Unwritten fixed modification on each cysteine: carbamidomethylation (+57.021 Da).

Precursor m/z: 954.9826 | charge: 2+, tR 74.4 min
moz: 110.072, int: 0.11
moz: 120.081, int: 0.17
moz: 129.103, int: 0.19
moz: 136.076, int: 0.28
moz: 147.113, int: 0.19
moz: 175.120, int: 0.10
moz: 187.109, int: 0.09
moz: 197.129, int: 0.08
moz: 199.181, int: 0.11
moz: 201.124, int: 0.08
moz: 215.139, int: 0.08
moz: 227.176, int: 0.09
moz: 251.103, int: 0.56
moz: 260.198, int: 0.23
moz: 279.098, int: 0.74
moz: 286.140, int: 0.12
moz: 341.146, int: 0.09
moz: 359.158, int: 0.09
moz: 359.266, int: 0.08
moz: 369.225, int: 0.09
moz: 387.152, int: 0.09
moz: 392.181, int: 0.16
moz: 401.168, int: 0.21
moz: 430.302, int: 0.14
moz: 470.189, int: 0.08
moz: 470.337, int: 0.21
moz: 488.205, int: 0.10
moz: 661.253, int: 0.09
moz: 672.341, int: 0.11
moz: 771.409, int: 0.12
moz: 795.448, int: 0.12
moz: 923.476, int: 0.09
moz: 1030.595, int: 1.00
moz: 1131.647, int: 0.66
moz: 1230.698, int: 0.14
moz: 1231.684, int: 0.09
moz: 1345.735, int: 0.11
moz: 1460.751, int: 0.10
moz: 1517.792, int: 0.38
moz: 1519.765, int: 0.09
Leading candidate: DYIGDDVTPENFLAVLK - very strong, 99%
Modifications: none; Elemental formula: C87H133N19O29; Monoisotopic mass: 1907.9517 Da; Precursor mass error: -0.5 ppm; Backbone bonds with an ion: 11 of 16; Source protein: Legumain (lgmn, Q6NYJ7); Position in protein: 105-121; Taxon: Danio rerio; Measured neutral mass: 1907.951 Da
Peak assignments: 120.08 (Imm-F), 129.10 (y1-H2O), 136.08 (Imm-Y), 147.11 (y1), 201.12 (int(VT)), 251.10 (a2), 260.20 (y2), 279.10 (b2), 286.14 (int(IGD)), 341.15 (int(PEN)), 359.27 (y3), 387.15 (int(GDDV)), 392.18 (b3), 401.17 (int(IGDD)), 430.30 (y4), 661.25 (b6-H2O), 1030.60 (y9), 1131.65 (y10), 1230.70 (y11), 1345.74 (y12), 1460.75 (y13), 1517.79 (y14)

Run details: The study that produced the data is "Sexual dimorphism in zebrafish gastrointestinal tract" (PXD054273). Origin (species): Danio rerio. The sample: material: gastrointestinal tract. enzyme=trypsin. How were the spectra acquired? On Q Exactive HF, using HCD.